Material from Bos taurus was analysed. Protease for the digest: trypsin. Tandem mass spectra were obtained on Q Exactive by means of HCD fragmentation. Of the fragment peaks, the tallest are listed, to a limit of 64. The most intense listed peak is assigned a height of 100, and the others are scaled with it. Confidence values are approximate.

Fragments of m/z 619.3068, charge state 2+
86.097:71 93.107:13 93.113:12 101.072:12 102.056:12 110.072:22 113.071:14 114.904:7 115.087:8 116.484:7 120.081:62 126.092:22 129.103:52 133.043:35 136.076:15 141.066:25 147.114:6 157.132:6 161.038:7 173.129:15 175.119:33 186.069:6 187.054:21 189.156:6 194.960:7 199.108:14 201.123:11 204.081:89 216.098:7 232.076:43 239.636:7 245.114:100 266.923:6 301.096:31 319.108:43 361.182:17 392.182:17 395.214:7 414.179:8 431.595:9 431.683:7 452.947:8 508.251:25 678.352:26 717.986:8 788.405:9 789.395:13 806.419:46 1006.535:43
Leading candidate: C(cam)ASIQK(ac)FGER [0.50]; alternatively C(cam)ASLQK(ac)FGER [0.50]
The sequence fits with Ile and with Leu.
Neutral mass: 1236.599 Da
Peak annotations, taking the likeliest candidate:
- a2, 204.081
- imm L/I, 86.097
- imm F, 120.081
- y6, 806.419
- b2, 232.076
- b3, 319.108
- y8, 1006.535
- a1, 133.043
- y1, 175.119
- b3-H2O, 301.096
- y5, 678.352
- y4, 508.251
- imm K(ac)-NH3, 126.092
- y3, 361.182
- int(SI-CO), 173.129
- y6-NH3, 789.395
- imm Q, 101.072
- imm E, 102.056
- int(SI), 201.123
- y6-H2O, 788.405
- b4-H2O, 414.179